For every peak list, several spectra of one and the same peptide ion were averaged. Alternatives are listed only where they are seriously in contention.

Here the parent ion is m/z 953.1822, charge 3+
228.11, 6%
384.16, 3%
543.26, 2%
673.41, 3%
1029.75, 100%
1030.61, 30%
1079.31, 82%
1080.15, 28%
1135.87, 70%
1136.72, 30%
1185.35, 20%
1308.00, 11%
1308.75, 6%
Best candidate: GWGTSVIVGVAASGQEIATRPFQLVTGR
Assignment confidence: 60%
Alternative assignments: -
Peak labels:
- 384.16: b4-H2O
- 673.41: y6
- 1029.75: y20^2
- 1079.31: y21^2
- 1135.87: y22^2
- 1185.35: y23^2
- 1308.00: y26^2

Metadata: Sample source (organism): Zea mays. Acquired with HCD fragmentation. Fragment m/z values are accurate only to about 0.5.